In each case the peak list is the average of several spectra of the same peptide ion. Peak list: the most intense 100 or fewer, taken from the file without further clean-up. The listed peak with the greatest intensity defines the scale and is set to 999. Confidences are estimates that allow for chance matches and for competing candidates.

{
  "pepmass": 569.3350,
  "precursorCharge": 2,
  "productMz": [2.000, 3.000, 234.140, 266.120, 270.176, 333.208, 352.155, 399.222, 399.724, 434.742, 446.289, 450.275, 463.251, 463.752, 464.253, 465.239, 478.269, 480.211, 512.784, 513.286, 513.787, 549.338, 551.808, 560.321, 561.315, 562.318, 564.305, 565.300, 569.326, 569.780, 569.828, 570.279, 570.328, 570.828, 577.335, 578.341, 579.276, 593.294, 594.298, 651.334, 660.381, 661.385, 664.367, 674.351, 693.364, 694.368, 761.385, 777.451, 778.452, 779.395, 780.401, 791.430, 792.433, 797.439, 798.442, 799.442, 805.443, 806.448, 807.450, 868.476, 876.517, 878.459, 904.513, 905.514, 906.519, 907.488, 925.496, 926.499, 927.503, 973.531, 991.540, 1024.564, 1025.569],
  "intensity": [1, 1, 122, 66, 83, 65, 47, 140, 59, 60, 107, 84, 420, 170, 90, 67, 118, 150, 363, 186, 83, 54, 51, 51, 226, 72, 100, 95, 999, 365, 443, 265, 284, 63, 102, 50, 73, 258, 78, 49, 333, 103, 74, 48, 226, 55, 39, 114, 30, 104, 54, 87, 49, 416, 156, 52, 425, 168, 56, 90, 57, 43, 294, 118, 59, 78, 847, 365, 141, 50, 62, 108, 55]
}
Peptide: LVGAHVDLVSK - near certain
Modified residues: none
Elemental formula: C51H88N14O15
Calculated mass: 1136.6554 Da
Residues the ladder does not order: none
Marked peaks: 234.140: y2; 333.208: y3; 446.289: y4; 561.315: y5; 660.381: y6; 797.439: y7; 399.222: y7++; 868.476: y8; 434.742: y8++; 925.496: y9; 463.251: y9++; 1024.564: y10; 512.784: y10++; 270.176: b3; 478.269: b5; 577.335: b6; 805.443: b8; 904.513: b9; 991.540: b10; 907.488: y9-H2O; 674.351: b7-H2O; 973.531: b10-H2O; 450.275: a5; 549.338: a6; 777.451: a8; 876.517: a9; 560.321: parent-H2O++; 569.326: parent++; 266.120: int GAH; 352.155: int HVD; 465.239: int HVDL; 399.724: y7++ M+1; 463.752: y9++ M+1; 464.253: y9++ M+2; 513.286: y10++ M+1; 513.787: y10++ M+2; 562.318: y5 M+1; 569.828: parent++ M+1; 570.328: parent++ M+2; 570.828: parent++ M+3; 578.341: b6 M+1; 661.385: y6 M+1; 778.452: a8 M+1; 798.442: y7 M+1; 799.442: y7 M+2; 806.448: b8 M+1; 807.450: b8 M+2; 905.514: b9 M+1; 906.519: b9 M+2; 926.499: y9 M+1; 927.503: y9 M+2; 1025.569: y10 M+1

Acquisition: Organism: Zea mays. Acquired with CID fragmentation.